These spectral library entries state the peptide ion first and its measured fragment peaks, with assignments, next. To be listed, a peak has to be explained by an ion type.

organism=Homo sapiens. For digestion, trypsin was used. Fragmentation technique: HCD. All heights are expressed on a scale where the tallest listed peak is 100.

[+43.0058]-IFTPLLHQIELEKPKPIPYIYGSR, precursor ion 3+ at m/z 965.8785
1789.972  8 = y15; 1547.848  7 = y13; 1418.815  14 = y12; 1297.228  21 = y22²⁺ 13C; 1296.728  9 = y22²⁺; 1290.719  87 = y11; 1246.205  52 = y21²⁺; 1237.691  7 = y21-NH3²⁺; 1197.675  9 = y20²⁺; 1193.667  12 = y10;
1141.639  22 = y19²⁺ 13C; 1141.139  11 = y19²⁺; 1084.597  26 = y18²⁺; 1065.570  100 = y9; 1016.067  13 = y17²⁺; 968.517  7 = y8; 952.038  9 = y16²⁺; 895.491  7 = y15²⁺; 865.488  9 = b7; 864.826  13 = y22³⁺;
855.435  58 = y7; 831.472  37 = y21³⁺ 13C; 831.139  19 = y21³⁺; 709.907  7 = y12²⁺; 702.427  8 = int. PLLHQI; 645.865  9 = y11²⁺; 589.345  13 = int. PLLHQ; 508.252  7 = int. HQIE; 482.235  7 = y4; 461.286  9 = int. PLLH;
405.213  18 = b3; 387.202  10 = b3-H2O; 379.208  10 = int. LHQ; 324.228  7 = int. PLL; 304.165  51 = b2; 266.124  8 = int. HQ; 249.124  7 = int. FT; 226.155  37 = int. KP; 221.128  13 = int. FT-CO; 211.144  17 = int. PL;
183.149  17 = int. PL-CO; 175.119  9 = y1; 157.097  33 = b1; 129.102  76 = a1; 120.081  26 = immonium F
Chance of being right: 99%

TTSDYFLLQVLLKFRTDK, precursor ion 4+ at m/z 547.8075
1020.626  37 = y8; 907.538  39 = y7; 892.529  29 = y14²⁺; 811.503  47 = y13²⁺ 13C; 810.994  33 = y13²⁺; 794.452  40 = y6; 737.464  59 = y12²⁺; 715.288  9 = b6; 680.922  65 = y11²⁺; 666.361  43 = y5;
624.882  58 = y10²⁺ 13C; 624.379  41 = y10²⁺; 615.869  74 = y10-NH3²⁺; 568.228  8 = b5; 560.346  43 = y9²⁺; 551.336  10 = y9-H2O²⁺; 510.815  39 = y8²⁺; 454.288  9 = y11³⁺; 405.165  11 = b4; 366.130  15 = int. SDY;
341.218  11 = int. LQV; 242.150  26 = int. LQ; 228.134  10 = int. QV; 213.160  10 = int. VL; 203.103  33 = b2; 203.067  13 = int. SD; 200.140  12 = int. QV-CO; 185.165  29 = int. VL-CO; 175.108  42 = a2; 147.113  12 = y1;
136.076  63 = immonium Y; 130.087  62 = y1-NH3; 129.103  32 = y1-H2O; 120.081  100 = immonium F
Chance of being right: 99%

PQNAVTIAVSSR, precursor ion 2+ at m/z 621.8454
1145.635  11 = y11; 1128.598  10 = y11-NH3; 1017.573  100 = y10; 1000.553  5 = y10-NH3; 999.560  2 = y10-H2O; 903.528  30 = y9; 832.492  49 = y8; 814.478  1 = y8-H2O; 733.423  80 = y7; 716.400  1 = y7-NH3;
706.393  1 = b7-H2O; 632.376  20 = y6; 613.334  28 = p-NH3²⁺; 612.841  2 = p-H2O²⁺; 611.316  2 = b6; 594.295  3 = b6-NH3; 593.310  2 = b6-H2O; 564.316  15 = y11-H2O²⁺; 519.291  28 = y5; 510.269  11 = b5;
493.242  8 = b5-NH3; 482.276  5 = a5; 448.253  10 = y4; 413.215  1 = int. QNAV; 411.200  33 = b4; 394.174  6 = b4-NH3; 385.246  1 = int. AVTI; 383.205  7 = a4; 349.184  12 = y3; 340.163  30 = b3;
332.158  3 = y3-NH3; 323.136  3 = b3-NH3; 314.147  5 = int. QNA; 312.167  1 = a3; 285.157  3 = int. NAV; 262.152  3 = y2; 243.110  5 = int. QN; 226.120  65 = b2; 198.125  19 = a2; 186.088  1 = int. NA;
175.120  4 = y1; 158.093  1 = y1-NH3
Chance of being right: 99%

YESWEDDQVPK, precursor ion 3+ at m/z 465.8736
701.344  23 = y6; 586.316  13 = y5; 471.289  4 = y4; 454.265  11 = y4-NH3; 380.144  16 = b3; 362.133  11 = b3-H2O; 359.118  18 = int. DDQ; 343.231  15 = y3; 293.112  39 = b2; 274.117  14 = int. SW;
265.117  28 = a2; 246.122  10 = int. SW-CO; 244.165  100 = y2; 244.091  13 = int. DQ; 231.060  11 = int. DD; 227.139  4 = y2-NH3; 226.154  20 = y2-H2O; 217.080  8 = int. ES; 197.128  5 = int. VP; 159.091  19 = immonium W;
147.113  33 = y1; 136.075  84 = immonium Y; 130.086  13 = y1-NH3; 129.102  34 = y1-H2O; 102.055  31 = immonium E; 101.071  14 = immonium Q
Chance of being right: 99%

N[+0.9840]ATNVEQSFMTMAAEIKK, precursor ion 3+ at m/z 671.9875
1256.635  21 = y11; 1022.531  32 = y9; 974.423  7 = b9-H2O; 914.447  8 = y16²⁺; 891.493  100 = y8; 863.923  6 = y15²⁺; 790.446  35 = y7; 757.869  21 = y13²⁺ 13C; 757.372  19 = y13²⁺; 748.359  18 = y13-H2O²⁺;
684.345  9 = y12-NH3²⁺; 659.405  41 = y6; 588.370  18 = y5; 517.330  15 = y4; 501.228  6 = b5; 388.292  7 = y3; 385.210  5 = int. AAEI; 385.134  8 = b4-NH3; 315.168  7 = int. TNV; 288.119  8 = b3;
275.207  8 = y2; 229.118  19 = int. VE; 216.097  32 = int. TN; 201.123  27 = int. VE-CO; 187.071  32 = b2; 159.076  33 = a2; 147.112  7 = y1; 129.102  20 = y1-H2O; 120.081  40 = immonium F
Chance of being right: 99%